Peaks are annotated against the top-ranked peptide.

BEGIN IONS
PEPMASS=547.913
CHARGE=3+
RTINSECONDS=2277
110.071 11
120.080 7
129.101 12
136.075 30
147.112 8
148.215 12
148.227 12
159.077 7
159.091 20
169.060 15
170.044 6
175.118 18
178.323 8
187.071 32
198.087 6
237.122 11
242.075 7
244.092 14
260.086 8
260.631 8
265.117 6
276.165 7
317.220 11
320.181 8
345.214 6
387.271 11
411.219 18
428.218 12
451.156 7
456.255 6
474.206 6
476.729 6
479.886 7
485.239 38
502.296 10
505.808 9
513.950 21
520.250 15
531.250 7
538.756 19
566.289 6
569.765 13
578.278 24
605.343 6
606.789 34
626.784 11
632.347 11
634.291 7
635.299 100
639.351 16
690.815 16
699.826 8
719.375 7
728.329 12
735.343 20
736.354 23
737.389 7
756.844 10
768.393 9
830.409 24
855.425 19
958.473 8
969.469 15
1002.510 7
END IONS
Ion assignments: 175.118 = y1; 387.271 = y3; 502.296 = y4; 639.351 = y5; 320.181 = y5++; 768.393 = y6; 855.425 = y7; 428.218 = y7++; 969.469 = y8; 485.239 = y8++; 578.278 = y9++; 606.789 = y10++; 635.299 = y11++; 699.826 = y12++; 728.329 = y13++; 756.844 = y14++; 187.071 = b2; 244.092 = b3; 476.729 = y8-NH3++; 569.765 = y9-NH3++; 626.784 = y11-NH3++; 690.815 = y12-H2O++; 169.060 = b2-H2O; 159.077 = a2; 110.071 = immonium H; 159.091 = immonium W
Proposed sequence: EGGEGGWNSEHDVLR (secure, 99%)
Modifications: none; Monoisotopic mass: 1640.7179 Da; Matched intensity: 55%; Cleavages seen: 13 of 14; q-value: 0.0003; Source protein: S1/P1 nuclease (FGENESH: predicted gene_10.65, A0A0K3CL07); Protein's organism: Rhodotorula toruloides; Neutral mass: 1640.717 Da; Residues whose order the peaks leave open: V13-L14

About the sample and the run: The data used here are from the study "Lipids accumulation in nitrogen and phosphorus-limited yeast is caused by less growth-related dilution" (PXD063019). The study's record names Yarrowia lipolytica and Rhodotorula toruloides. Protease: trypsin. MS2 fragmentation method: HCD.